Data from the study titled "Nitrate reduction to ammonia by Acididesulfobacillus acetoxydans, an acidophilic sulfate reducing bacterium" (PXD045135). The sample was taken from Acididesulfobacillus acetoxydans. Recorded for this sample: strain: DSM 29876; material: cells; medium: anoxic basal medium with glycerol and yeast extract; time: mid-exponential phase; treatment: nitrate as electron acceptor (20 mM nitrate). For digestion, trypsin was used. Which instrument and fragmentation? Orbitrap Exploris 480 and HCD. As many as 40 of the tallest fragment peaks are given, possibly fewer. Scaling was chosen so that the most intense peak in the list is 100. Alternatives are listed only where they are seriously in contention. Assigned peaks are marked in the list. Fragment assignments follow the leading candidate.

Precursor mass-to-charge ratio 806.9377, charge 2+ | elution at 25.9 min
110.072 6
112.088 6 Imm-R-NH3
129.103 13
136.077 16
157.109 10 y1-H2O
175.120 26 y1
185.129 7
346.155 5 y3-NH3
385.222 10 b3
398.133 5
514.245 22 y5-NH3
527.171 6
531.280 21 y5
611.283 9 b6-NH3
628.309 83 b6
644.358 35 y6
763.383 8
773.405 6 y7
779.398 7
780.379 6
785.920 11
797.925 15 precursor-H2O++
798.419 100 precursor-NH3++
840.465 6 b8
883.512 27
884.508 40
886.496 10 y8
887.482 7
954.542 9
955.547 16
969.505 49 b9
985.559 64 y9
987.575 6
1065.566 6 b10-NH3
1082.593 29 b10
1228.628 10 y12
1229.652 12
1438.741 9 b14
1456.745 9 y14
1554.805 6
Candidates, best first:
  RVEAGDVLEIPAGMR (0.99)
PTMs: none; Matched intensity: 72%; Cleavages seen: 8 of 14; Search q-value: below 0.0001; From protein: Mannose-1-phosphate guanylyltransferase (DEACI_0186, A0A8S0X2X1); Species: Acididesulfobacillus acetoxydans; Observed mass: 1611.861 Da